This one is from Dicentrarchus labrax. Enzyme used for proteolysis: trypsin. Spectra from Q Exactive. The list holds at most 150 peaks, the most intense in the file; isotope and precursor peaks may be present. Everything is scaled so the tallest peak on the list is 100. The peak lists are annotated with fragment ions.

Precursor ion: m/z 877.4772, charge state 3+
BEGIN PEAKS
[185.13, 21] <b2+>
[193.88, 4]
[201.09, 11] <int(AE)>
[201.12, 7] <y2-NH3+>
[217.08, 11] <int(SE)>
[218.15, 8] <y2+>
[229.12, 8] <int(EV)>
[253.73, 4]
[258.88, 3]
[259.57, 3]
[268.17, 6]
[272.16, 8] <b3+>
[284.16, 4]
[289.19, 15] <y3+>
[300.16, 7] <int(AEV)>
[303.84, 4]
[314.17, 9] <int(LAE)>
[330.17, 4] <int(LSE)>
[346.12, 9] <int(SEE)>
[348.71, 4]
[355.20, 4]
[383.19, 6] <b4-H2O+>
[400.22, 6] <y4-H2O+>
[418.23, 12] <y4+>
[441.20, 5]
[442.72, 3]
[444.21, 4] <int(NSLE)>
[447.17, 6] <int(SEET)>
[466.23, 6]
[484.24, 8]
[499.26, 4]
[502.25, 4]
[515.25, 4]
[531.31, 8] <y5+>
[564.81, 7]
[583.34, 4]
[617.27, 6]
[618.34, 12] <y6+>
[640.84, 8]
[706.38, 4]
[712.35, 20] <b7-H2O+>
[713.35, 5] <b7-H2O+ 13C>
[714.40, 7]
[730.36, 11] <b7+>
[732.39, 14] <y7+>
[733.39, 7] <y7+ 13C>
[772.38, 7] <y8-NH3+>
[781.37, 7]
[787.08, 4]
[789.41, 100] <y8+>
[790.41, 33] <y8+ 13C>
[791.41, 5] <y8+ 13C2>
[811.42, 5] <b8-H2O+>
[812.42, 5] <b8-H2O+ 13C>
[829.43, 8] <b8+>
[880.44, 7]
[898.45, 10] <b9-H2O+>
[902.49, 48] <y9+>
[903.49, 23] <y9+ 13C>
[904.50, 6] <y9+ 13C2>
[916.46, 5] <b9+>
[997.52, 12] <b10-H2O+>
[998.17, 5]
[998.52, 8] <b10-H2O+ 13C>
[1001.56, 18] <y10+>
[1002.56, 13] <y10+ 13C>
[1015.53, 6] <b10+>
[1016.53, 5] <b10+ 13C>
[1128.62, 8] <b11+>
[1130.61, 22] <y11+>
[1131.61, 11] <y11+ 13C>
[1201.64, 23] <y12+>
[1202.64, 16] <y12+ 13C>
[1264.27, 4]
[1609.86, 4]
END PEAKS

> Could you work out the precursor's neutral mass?
From (m/z − 1.00728) × 3 we get 2629.410 Da.

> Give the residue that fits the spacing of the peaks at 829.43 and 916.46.
The distance between the peaks is 87.03, which fits the residue mass of serine (S), 87.03.

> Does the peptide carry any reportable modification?
No, there is none to report.

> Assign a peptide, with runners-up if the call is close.
ALSEETVVSVLSTLAEVLGNSLEAAK (0.98)